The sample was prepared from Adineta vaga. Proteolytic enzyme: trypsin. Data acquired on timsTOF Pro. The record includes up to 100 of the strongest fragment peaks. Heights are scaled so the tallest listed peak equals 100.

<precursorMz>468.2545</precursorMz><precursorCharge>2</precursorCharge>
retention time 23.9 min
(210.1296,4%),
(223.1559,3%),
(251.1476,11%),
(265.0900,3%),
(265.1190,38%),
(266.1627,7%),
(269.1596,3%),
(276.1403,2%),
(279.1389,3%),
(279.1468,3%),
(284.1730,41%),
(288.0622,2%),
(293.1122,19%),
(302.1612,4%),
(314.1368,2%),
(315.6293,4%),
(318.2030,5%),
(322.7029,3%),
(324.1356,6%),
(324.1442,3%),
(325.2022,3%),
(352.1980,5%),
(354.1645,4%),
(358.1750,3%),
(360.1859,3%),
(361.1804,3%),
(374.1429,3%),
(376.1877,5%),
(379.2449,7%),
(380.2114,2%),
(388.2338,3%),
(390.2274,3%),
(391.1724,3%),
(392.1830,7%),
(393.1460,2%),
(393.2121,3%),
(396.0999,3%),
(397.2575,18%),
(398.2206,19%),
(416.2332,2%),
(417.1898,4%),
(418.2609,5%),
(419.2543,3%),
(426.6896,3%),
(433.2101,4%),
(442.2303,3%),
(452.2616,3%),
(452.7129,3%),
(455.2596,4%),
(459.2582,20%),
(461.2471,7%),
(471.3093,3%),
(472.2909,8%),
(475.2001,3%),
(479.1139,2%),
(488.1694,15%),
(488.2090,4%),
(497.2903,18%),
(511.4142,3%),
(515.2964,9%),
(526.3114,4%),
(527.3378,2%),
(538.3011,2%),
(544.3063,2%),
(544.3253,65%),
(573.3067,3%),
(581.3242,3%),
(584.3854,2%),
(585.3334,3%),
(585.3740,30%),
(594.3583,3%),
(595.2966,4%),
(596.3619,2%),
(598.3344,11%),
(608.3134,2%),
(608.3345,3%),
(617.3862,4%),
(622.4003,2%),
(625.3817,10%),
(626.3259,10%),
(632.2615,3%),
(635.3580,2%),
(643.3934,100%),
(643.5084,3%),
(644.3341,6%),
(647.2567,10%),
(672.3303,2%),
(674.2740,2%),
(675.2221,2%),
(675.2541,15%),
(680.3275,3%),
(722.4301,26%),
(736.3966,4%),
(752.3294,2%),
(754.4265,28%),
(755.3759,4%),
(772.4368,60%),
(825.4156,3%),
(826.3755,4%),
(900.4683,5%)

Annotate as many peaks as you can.
y(5) 643.3934; y(4) 544.3253; y(6) 772.4368; y(2) 284.1730; a(2) 265.1190; y(6)-H2O 754.4265; b(2) 293.1122; FIH internal 398.2206; y(3) 397.2575; VFIH internal 497.2903; y(2)-H2O 266.1627; b(3) 392.1830; y(3)-H2O 379.2449; EVF internal 376.1877; y(4)-H2O 526.3114; EVF-H2O internal 358.1750

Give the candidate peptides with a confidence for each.
  YEVFIHK | confident, 99%

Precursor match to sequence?
Expected m/z 468.2529; deviation +3.4 ppm.

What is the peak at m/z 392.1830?
m/z: 392.1830 | Ion: b(3) | Description: the first 3 residues (YEV), charge 1+